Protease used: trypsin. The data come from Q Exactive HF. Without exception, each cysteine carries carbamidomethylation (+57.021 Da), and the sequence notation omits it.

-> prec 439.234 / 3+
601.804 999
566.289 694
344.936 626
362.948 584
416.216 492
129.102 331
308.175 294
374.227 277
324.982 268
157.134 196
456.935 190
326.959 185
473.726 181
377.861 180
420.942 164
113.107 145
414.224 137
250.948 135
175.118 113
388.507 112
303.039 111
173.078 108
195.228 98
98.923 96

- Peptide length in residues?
  11 residues.

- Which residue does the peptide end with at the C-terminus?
  R = arginine.

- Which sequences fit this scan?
  IAGKDTDFHRR (near certain)

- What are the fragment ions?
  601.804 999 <y10++>
566.289 694 <y9++>
344.936 626 <?>
362.948 584 <?>
416.216 492 <y6++>
129.102 331 <?>
308.175 294 <y4++>
374.227 277 <?>
324.982 268 <?>
157.134 196 <a2>
456.935 190 <?>
326.959 185 <?>
473.726 181 <y7++>
377.861 180 <y9+++>
420.942 164 <?>
113.107 145 <?>
414.224 137 <?>
250.948 135 <?>
175.118 113 <y1>
388.507 112 <?>
303.039 111 <?>
173.078 108 <?>
195.228 98 <?>
98.923 96 <?>